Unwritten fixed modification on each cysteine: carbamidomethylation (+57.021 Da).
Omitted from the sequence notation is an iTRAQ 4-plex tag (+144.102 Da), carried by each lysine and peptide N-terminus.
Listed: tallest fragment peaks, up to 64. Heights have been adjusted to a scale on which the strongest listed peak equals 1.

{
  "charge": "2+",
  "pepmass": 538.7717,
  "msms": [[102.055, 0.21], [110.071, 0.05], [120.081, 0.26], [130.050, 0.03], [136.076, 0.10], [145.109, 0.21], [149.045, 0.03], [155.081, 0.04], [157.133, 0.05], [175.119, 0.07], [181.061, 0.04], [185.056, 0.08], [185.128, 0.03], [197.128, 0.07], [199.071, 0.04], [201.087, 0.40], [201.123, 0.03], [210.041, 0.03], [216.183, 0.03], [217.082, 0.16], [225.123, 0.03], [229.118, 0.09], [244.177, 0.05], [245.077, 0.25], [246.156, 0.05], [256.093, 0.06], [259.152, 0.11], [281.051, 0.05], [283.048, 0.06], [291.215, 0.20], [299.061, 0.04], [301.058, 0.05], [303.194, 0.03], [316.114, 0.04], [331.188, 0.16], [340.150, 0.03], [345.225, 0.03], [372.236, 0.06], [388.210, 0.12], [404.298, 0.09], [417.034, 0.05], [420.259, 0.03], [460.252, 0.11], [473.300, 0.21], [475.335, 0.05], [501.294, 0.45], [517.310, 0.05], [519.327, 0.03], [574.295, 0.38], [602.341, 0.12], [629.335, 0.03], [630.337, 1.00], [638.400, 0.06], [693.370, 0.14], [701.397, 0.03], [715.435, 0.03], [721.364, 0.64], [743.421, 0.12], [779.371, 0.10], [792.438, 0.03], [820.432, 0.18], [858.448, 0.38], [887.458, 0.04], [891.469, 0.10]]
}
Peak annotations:
331.19 → b1
388.21 → b2
501.29 → b3
630.34 → b4
743.42 → b5
858.45 → b6
201.09 → y2-H2O
316.11 → y3-H2O
303.19 → a1
473.30 → a3
602.34 → a4
102.06 → immonium E
145.11 → tag ion
Interpretation: WGLEIDEA
P(correct): 0.95
Modifications: only the fixed ones; Precursor mass error: -1.8 ppm; Bonds covered: 6 of 7; Protein: Cytosolic 5'-nucleotidase 1B (Nt5c1b, Q91YE9); Position in protein: 516-523

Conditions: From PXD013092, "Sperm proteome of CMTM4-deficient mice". Sample organism: Mus musculus. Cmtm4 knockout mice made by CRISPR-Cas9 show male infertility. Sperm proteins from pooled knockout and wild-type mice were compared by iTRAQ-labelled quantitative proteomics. The sample: material: sperm; itraq mix: Cmtm4 knockout and wild type. Protein digestion was performed with trypsin. Run on Q Exactive.